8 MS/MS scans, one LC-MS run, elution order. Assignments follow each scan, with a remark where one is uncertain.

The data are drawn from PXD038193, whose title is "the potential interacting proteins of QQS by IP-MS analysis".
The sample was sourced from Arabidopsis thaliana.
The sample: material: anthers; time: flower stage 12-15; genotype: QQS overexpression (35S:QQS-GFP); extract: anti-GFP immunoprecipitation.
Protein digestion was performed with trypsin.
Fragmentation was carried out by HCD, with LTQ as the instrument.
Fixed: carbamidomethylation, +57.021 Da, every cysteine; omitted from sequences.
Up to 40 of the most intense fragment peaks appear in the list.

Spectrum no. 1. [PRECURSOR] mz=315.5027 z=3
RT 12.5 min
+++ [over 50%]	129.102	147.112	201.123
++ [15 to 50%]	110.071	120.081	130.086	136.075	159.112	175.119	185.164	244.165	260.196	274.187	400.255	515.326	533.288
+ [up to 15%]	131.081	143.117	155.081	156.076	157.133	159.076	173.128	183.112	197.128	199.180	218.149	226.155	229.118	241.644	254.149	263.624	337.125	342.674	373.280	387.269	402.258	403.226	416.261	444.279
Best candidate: LFSDHVAR
Conf.: 65%
Alternative assignments: LMNGEVGPK (10%)
Different peptides fit this precursor.
Marked peaks, taking the likeliest candidate:
175.119,y1 +R
241.644,y4++ +HVA
342.674,y6++ +SD
110.071,imm. H
120.081,imm. F

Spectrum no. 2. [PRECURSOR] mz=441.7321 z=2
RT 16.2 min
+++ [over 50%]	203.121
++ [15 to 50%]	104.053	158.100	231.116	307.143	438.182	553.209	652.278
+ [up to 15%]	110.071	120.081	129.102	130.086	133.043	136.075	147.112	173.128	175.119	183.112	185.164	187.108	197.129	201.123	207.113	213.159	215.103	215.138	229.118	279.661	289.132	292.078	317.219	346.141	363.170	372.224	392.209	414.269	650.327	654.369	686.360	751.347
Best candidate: VSESYGLK
Conf.: 80%
Marked peaks:
147.112,y1 +K
317.219,y3 +GL
187.108,b2 +VS
129.102,y1-H2O
130.086,y1-NH3
136.075,imm. Y

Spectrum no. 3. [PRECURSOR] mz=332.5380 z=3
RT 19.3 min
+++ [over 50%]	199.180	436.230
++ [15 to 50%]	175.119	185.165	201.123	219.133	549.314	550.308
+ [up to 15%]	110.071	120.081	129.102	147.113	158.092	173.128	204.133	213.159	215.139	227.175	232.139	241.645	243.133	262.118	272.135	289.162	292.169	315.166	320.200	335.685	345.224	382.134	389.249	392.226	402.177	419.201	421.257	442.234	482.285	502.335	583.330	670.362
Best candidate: VILSTHLGR
Conf.: 90%
Share of listed intensity explained: 26%
Marked peaks:
175.119,y1 +R
232.139,y2 +G
345.224,y3 +L
482.285,y4 +H
241.645,y4++
583.330,y5 +T
292.169,y5++
670.362,y6 +S
335.685,y6++
392.226,y7++ +L
213.159,b2 +VI
158.092,y1-NH3
185.165,a2
110.071,imm. H

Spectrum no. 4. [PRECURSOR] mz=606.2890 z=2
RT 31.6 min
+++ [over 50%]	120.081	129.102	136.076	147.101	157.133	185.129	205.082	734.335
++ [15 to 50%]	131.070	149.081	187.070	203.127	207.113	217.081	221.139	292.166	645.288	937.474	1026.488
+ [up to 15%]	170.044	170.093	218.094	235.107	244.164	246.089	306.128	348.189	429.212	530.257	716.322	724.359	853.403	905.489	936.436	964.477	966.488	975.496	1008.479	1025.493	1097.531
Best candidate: NMLEYTGIDR
Conf.: 90%
Share of listed intensity explained: 11%
Marked peaks:
724.359,y6
853.403,y7 +E
966.488,y8 +L
1097.531,y9 +M
246.089,b2 +NM
218.094,a2
136.076,imm. Y

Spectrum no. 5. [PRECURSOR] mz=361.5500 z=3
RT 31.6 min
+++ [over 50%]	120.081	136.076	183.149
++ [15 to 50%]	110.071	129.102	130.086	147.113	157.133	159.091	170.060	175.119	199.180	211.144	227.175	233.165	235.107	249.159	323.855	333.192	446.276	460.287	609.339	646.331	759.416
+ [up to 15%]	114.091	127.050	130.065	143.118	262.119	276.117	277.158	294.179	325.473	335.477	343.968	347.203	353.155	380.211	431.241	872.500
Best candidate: IPLLTNHFK
Conf.: 99%
Share of listed intensity explained: 52%
Marked peaks:
147.113,y1 +K
294.179,y2 +F
431.241,y3 +H
646.331,y5 +TN
759.416,y6 +L
380.211,y6++
872.500,y7 +L
323.855,y8+++ +P
211.144,b2 +IP
129.102,y1-H2O
130.086,y1-NH3
277.158,y2-NH3
183.149,a2
199.180,int LL-CO
227.175,int LL
353.155,int TNH
110.071,imm. H
120.081,imm. F

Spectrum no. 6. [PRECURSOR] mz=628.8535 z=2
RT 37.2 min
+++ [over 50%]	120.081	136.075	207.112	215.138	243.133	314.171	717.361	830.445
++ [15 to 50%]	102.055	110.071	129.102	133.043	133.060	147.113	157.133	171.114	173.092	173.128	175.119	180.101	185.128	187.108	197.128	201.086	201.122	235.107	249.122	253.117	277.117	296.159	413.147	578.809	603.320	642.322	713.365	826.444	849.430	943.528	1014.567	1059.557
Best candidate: ELALLNSNNLR
Conf.: 99%
Share of listed intensity explained: 37%
Marked peaks:
175.119,y1 +R
603.320,y5
717.361,y6 +N
830.445,y7 +L
943.528,y8 +L
1014.567,y9 +A
243.133,b2 +EL
314.171,b3 +A
296.159,b3-H2O
102.055,a1
215.138,a2

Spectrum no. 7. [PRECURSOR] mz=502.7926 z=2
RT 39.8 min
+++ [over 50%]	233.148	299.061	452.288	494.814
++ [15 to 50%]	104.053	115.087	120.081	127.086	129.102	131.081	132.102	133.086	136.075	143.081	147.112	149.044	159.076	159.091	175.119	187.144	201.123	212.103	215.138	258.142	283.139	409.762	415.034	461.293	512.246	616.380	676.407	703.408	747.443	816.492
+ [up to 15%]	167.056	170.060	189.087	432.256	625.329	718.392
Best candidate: STLSALLGSR
Conf.: 90%
Share of listed intensity explained: 11%
Marked peaks:
175.119,y1 +R
432.256,y4 +LGS
616.380,y6 +AL
703.408,y7 +S
816.492,y8 +L
189.087,b2 +ST

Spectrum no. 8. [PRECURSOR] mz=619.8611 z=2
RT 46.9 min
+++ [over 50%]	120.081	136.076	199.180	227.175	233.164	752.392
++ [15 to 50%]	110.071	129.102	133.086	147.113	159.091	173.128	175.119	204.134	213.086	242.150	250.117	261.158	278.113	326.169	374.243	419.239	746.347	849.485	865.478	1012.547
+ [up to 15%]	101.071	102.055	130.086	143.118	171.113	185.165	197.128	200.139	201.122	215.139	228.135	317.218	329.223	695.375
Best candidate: ILFIGGTGYIGK
Conf.: 99%
Share of listed intensity explained: 65%
Marked peaks:
147.113,y1 +K
204.134,y2 +G
317.218,y3 +I
695.375,y7
752.392,y8 +G
865.478,y9 +I
1012.547,y10 +F
227.175,b2 +IL
374.243,b3 +F
129.102,y1-H2O
130.086,y1-NH3
199.180,a2
143.118,int IG-CO
171.113,int IG
228.135,int IGG
233.164,int LF-CO
261.158,int LF
120.081,imm. F
136.076,imm. Y